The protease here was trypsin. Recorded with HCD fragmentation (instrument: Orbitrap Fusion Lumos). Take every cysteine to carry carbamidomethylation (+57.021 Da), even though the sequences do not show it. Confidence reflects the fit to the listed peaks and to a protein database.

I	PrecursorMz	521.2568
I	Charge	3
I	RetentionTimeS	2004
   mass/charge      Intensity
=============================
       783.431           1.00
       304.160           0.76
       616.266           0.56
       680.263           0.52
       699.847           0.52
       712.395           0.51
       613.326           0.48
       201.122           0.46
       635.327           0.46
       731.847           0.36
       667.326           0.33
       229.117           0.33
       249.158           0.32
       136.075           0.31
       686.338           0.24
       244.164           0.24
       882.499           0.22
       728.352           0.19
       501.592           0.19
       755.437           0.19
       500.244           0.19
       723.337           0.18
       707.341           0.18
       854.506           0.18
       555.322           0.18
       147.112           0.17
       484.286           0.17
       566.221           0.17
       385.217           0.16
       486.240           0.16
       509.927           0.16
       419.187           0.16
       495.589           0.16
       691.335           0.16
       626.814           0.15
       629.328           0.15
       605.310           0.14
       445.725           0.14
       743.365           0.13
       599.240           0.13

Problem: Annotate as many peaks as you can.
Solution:
304.160	y2
419.187	y3
566.221	y4
680.263	y5
667.326	y11++
731.847	y12++
229.117	b2
484.286	b4
712.395	b6
783.431	b7
882.499	b8
616.266	y5-CH4SO
635.327	y11-CH4SO++
699.847	y12-CH4SO++
723.337	y12-NH3++
201.122	a2
755.437	a7
854.506	a8
385.217	int. EVR

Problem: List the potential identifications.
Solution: VEVRVEAVNM(+15.99)DER
Conf.: very strong
Next best: none found

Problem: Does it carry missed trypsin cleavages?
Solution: 1 missed: after R4.

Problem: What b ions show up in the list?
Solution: b2, b4, b6, b7 and b8.

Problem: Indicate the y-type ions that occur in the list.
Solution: y2, y3, y4, y5, y11 and y12.